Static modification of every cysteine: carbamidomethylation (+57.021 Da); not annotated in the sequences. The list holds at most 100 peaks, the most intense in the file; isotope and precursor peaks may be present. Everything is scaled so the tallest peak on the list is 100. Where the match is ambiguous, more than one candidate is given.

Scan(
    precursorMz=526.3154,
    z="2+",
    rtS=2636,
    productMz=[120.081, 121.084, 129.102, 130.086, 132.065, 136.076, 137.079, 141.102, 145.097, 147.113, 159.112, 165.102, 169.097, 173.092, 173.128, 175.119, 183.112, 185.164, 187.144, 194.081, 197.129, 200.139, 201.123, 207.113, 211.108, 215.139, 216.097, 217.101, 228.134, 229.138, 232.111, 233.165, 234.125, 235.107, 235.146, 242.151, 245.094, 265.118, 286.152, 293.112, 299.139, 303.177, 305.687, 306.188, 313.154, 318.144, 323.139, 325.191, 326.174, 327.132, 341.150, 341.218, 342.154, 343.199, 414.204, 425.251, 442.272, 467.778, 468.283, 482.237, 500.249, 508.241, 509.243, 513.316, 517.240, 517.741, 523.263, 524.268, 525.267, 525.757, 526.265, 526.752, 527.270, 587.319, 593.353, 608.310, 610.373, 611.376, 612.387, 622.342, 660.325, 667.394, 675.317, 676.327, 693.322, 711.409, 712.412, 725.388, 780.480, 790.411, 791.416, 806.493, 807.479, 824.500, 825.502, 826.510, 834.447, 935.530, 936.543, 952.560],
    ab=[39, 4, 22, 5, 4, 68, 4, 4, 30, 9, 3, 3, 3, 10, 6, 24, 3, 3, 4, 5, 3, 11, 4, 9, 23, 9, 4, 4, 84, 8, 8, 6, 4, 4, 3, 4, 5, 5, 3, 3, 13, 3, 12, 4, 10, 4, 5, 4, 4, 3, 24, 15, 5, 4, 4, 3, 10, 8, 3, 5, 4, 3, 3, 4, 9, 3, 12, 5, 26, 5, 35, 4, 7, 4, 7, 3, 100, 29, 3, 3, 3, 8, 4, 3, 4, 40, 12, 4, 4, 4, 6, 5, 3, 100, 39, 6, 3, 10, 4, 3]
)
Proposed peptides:
  VQLTPAGPLR (confidence 99%)
Modifications: none; Precursor error: -2.2 ppm; Explained intensity: 52%; Cleavages seen: 6 of 9; Species: Dicentrarchus labrax; Neutral mass: 1050.616 Da; Stretches of unproven order: A6-L9
Annotation:
141.10 → int PA-CO
169.10 → int PA
175.12 → y1
187.14 → int LT-CO
197.13 → int LT-H2O
200.14 → a2
211.11 → b2-NH3
215.14 → int LT
228.13 → b2
229.14 → b2 isotope
242.15 → int QL
305.69 → y6(2+)
306.19 → y6(2+) isotope
341.22 → b3
343.20 → int QLT
425.25 → y4-NH3
442.27 → b4
467.78 → y9-H2O(2+)
468.28 → y9-H2O(2+) isotope
513.32 → y5
610.37 → y6
611.38 → y6 isotope
711.41 → y7
712.41 → y7 isotope
806.49 → y8-H2O
807.48 → y8-NH3
824.50 → y8
825.50 → y8 isotope
826.51 → y8 2nd isotope
935.53 → y9-NH3
952.56 → y9

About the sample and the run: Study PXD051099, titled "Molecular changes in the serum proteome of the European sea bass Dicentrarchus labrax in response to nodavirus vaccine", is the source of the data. Species sampled: Dicentrarchus labrax. Sample details: material: blood serum. The digestion used trypsin. MS/MS acquired on Orbitrap Exploris 480.